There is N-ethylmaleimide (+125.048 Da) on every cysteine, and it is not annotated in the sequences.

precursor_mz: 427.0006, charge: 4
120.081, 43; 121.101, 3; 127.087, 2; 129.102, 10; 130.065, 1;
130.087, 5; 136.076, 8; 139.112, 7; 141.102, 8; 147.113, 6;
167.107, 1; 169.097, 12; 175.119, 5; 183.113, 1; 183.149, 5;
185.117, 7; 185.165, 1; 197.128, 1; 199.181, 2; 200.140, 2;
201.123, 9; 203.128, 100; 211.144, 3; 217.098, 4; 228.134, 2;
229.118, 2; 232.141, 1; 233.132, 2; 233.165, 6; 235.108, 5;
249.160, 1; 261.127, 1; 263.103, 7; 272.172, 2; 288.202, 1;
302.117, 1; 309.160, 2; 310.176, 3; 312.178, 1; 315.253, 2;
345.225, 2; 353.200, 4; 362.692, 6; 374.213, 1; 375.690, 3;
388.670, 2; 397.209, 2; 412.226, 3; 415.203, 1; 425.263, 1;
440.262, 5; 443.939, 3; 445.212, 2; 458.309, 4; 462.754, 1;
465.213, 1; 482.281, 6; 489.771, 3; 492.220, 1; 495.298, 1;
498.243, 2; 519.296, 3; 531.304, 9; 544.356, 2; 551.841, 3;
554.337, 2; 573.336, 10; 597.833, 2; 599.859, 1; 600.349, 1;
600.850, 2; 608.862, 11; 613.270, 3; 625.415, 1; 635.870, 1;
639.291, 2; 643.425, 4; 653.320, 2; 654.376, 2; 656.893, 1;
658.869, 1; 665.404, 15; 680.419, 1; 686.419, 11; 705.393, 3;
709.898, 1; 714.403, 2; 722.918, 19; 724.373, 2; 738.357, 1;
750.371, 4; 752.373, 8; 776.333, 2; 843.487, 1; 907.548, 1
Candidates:
#1 IFDLNIRKPANLYK [0.99]
Mass error: +0.6 ppm
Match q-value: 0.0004
Observed mass: 1703.973 Da
Order not shown by the fragments: R7-K8, P9-L12
Fragment annotation: imm F (120.08); y(1)-H2O (129.10); y(1)-NH3 (130.09); imm Y (136.08); y(1) (147.11); a(2) (233.17); y(2) (310.18); y(6)²⁺ (353.20); y(11)³⁺ (443.94); y(12)³⁺ (482.28); y(8)²⁺ (495.30); y(4)-H2O (519.30); y(13)³⁺ (531.30); y(9)²⁺ (551.84); y(10)-NH3²⁺ (600.35); y(10)²⁺ (608.86); y(11)-NH3²⁺ (656.89); y(11)²⁺ (665.40); y(6) (705.39); y(12)-NH3²⁺ (714.40); y(12)²⁺ (722.92)

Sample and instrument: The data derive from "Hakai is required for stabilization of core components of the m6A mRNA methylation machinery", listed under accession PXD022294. The sample analysed here came from Drosophila melanogaster. The sample: strain: S2R+; material: cells; genotype: control knockdown (lacZ dsRNA). Enzymatic digestion was performed using trypsin. Acquisition: HCD on Q Exactive Plus.